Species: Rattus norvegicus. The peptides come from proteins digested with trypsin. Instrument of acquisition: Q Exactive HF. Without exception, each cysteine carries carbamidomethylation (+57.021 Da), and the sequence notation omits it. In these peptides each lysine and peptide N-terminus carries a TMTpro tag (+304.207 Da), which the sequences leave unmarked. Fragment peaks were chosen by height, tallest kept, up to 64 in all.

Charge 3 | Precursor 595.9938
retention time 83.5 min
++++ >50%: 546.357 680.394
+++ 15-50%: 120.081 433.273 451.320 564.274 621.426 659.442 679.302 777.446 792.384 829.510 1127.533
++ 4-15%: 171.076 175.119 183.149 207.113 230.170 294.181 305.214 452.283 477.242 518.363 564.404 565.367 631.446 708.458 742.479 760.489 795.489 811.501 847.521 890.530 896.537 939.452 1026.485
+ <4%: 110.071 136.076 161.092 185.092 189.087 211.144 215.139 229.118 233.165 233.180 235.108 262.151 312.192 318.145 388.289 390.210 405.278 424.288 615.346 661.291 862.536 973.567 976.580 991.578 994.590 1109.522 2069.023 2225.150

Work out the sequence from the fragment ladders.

The precursor is at m/z 595.9938, its charge is 3+, and its neutral mass is 1784.960 Da.

y series, C-terminal residue first, counted from water plus a proton (19.018):
y1 175.119: +156.101 = R
y2 262.151: +87.032 = S
y3 390.210: +128.059 = Q
y4 477.242: +87.032 = S
y5 564.274: +87.032 = S
y6 679.302: +115.028 = D
y7 792.384: +113.082 = L/I
y8 939.452: +147.068 = F
y9 1026.485: +87.033 = S
y10 1127.533: +101.048 = T
Gap between the last y ion and the whole peptide (MH+): 658.43 = a gap (residues unknown)

In the b series, reading runs from the N-terminus and begins at a proton (1.007):
b1 433.273: +432.266 = Q with the terminal +304.21
b2 546.357: +113.084 = L/I
b3 659.442: +113.085 = L/I
b4 760.489: +101.047 = T
b5 847.521: +87.032 = S
b6 994.590: +147.069 = F

The peptide QLITSFLDSSQSR is the match, with a theoretical mass of 1784.959 Da. The steps do not tell L from I, so the letters chosen there are not shown by the ladders.

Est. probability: 0.99
Annotation: 120.081 immonium F | 161.092 internal-TS-CO | 171.076 internal-TS-H2O | 175.119 y1 | 189.087 internal-TS | 207.113 internal-SF-CO | 215.139 internal-IT | 229.118 internal-LD | 235.108 internal-SF | 262.151 y2 | 305.214 intact tag | 390.210 y3 | 405.278 a1 | 433.273 b1 | 477.242 y4 | 518.363 a2 | 546.357 b2 | 564.274 y5 | 631.446 a3 | 659.442 b3 | 661.291 y6-H2O | 679.302 y6 | 742.479 b4-H2O | 760.489 b4 | 792.384 y7 | 829.510 b5-H2O | 847.521 b5 | 939.452 y8 | 976.580 b6-H2O | 994.590 b6 | 1026.485 y9 | 1109.522 y10-H2O | 1127.533 y10